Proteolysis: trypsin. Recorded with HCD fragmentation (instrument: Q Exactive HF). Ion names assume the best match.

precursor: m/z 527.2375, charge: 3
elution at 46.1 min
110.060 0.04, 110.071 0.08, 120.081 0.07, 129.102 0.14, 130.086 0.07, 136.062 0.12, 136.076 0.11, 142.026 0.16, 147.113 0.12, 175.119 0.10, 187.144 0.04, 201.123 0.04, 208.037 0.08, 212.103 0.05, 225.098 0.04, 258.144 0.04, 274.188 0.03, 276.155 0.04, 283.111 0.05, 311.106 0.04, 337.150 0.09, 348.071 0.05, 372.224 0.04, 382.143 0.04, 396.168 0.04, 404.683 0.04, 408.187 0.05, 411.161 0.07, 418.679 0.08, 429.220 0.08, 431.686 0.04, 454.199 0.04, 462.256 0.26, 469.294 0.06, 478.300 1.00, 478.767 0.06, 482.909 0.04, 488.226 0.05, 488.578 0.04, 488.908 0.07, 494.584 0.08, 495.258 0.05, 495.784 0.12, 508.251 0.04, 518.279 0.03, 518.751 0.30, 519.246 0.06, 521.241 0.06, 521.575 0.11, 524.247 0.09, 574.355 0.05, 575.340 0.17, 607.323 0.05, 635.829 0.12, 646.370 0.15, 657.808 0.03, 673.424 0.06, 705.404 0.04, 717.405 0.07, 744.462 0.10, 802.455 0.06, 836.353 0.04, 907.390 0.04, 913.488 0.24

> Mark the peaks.
- y4, 462.256
- y5, 575.340
- y1-H2O, 129.102
- y1, 147.113
- b5, 524.247
- parent-H3PO4^3+, 494.584
- b8-H3PO4^2+, 418.679
- immonium H, 110.071
- y1-NH3, 130.086
- b4, 411.161
- b9-H3PO4^2+, 454.199
- y2, 276.155
- b2, 225.098
- b9-H3PO4, 907.390
- y2-H2O, 258.144
- b8-H3PO4, 836.353

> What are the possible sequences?
#1 SHDALES(+79.97)NALSVEK 99%